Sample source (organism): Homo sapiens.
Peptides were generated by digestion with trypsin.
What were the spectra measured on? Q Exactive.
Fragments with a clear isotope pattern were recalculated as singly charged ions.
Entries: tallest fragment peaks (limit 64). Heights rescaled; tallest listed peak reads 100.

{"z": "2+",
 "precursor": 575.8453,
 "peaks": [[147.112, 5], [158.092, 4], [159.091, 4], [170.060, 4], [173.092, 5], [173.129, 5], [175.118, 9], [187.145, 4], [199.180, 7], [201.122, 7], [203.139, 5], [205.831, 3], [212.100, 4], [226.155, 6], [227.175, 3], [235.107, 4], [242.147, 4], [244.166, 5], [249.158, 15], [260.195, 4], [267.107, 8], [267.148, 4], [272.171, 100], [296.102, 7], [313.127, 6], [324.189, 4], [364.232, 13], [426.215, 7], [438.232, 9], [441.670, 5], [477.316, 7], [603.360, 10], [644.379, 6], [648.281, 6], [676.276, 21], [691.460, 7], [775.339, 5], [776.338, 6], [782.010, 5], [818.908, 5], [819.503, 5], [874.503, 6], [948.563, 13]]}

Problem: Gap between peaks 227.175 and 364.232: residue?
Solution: Gap of 137.057 observed, consistent with residue mass 137.059 for histidine (H).

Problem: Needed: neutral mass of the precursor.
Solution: 1149.676 Da [(m/z − 1.00728) × 2].

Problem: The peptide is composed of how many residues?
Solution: 10 residues in total.

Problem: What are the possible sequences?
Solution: ILHLLTQEAL
Confidence: firm

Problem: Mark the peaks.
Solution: 199.180 [a(2)]; 203.139 [y(2)]; 227.175 [b(2)]; 364.232 [b(3)]; 477.316 [b(4)]; 691.460 [b(6)]; 819.503 [b(7)]; 948.563 [b(8)]

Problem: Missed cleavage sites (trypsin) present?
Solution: None were missed.

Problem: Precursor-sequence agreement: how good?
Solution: The error is +0.2 ppm relative to the theoretical m/z of 575.8452.

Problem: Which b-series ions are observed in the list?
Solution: b2, b3, b4, b6, b7 and b8.

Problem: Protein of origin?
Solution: Delta-1-pyrroline-5-carboxylate synthase (ALDH18A1, P54886), residues 515 to 524.